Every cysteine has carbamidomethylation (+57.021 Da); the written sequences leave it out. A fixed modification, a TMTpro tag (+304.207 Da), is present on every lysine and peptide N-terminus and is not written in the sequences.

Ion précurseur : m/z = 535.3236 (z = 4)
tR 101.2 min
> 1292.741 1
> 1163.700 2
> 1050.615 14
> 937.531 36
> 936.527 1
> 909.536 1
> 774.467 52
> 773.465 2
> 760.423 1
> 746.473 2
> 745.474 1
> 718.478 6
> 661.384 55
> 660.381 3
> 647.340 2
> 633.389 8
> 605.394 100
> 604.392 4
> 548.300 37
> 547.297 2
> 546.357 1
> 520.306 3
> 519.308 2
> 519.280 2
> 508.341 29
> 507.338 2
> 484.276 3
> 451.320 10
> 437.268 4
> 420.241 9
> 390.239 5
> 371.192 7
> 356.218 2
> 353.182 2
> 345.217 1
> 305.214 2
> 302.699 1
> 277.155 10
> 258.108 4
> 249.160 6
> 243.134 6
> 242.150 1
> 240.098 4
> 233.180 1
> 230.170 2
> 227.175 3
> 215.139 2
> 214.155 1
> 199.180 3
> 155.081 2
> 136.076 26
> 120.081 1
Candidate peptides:
1. DQLIYLLEQLPGK: almost certain
Calculated mass: 2137.2644 Da; Precursor mass error: +0.4 ppm; Cleavages seen: 12 of 12; From protein: Vacuolar protein sorting-associated protein 33B (Vps33b, Q63616); Organism: Rattus norvegicus; Measured neutral mass: 2137.265 Da
Annotated peaks: 136.076 (Imm-Y) | 155.081 (int PG) | 199.180 (int LI-CO) | 214.155 (int QL-CO) | 215.139 (int LE-CO) | 227.175 (int LI) | 240.098 (int EQ-H2O) | 242.150 (int QL) | 243.134 (int LE) | 249.160 (int IY-CO) | 258.108 (int EQ) | 277.155 (int IY) | 305.214 (whole tag) | 353.182 (int LEQ-H2O) | 356.218 (int LLE) | 371.192 (int LEQ) | 390.239 (int LIY) | 420.241 (b1) | 451.320 (y1) | 484.276 (int LLEQ) | 508.341 (y2) | 519.280 (int YLLE) | 520.306 (a2) | 548.300 (b2) | 605.394 (y3) | 633.389 (a3) | 661.384 (b3) | 718.478 (y4) | 746.473 (a4) | 774.467 (b4) | 909.536 (a5) | 937.531 (b5) | 1050.615 (b6) | 1163.700 (b7) | 1292.741 (b8)

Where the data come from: Sample organism: Rattus norvegicus. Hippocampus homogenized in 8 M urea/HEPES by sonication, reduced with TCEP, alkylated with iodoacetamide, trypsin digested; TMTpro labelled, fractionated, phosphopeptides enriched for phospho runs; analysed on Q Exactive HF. Sample conditions: material: hippocampus; time: aged (70 weeks old at start); tmt mix: ethanol gavage and water gavage rats; fraction: 14. The proteins underwent trypsin digestion. What were the spectra measured on? Q Exactive HF.